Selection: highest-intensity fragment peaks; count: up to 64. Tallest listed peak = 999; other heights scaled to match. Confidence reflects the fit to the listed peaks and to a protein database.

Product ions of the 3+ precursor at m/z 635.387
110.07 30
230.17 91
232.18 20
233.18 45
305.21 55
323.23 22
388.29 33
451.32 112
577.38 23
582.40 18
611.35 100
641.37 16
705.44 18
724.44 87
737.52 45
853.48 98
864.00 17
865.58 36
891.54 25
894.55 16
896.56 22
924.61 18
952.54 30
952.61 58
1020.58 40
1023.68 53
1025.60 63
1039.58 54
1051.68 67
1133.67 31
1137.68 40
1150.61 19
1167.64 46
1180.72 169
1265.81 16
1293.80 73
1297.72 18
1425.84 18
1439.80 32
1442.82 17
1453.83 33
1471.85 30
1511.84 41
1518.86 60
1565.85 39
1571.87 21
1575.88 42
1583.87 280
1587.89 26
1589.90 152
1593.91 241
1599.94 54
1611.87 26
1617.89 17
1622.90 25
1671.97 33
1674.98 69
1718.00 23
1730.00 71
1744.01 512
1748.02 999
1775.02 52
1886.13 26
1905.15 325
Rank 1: (tmtpro)-K(tmtpro)QSVELC(cam)K(tmtpro), probability 0.99
PTMs: a TMTpro tag on the N-terminus, a TMTpro tag on K1, carbamidomethylation on C7 and a TMTpro tag on K8 | Explained intensity: 24% | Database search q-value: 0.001 | Protein match: Clathrin heavy chain 1 (Cltc, P11442) | Residues: 1522-1529 | Measured neutral mass: 1903.139 Da | Cleavage: one end was not made by the enzyme | Order not fixed by the main ion series: none
Fragment annotation:
b5	1180.72
y1	451.32
y2	611.35
y4	853.48
y3	724.44
b6	1293.80
b4	1051.68
b3	952.61
cleaved tag	305.21
y6	1039.58
a4	1023.68
y7	1167.64
b1	737.52
b2	865.58
b7	1453.83
y5	952.54
y7-NH3	1150.61
a3	924.61
a7	1425.84
a6	1265.81

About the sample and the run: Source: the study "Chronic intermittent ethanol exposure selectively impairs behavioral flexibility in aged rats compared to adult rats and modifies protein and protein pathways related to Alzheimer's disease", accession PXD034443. The biological material was derived from Rattus norvegicus. Recorded for this sample: material: hippocampus; time: young adult (8 weeks old at start); tmt mix: ethanol gavage and water gavage rats; fraction: 12. Protease for the digest: trypsin. Mass spectrometer: Q Exactive HF.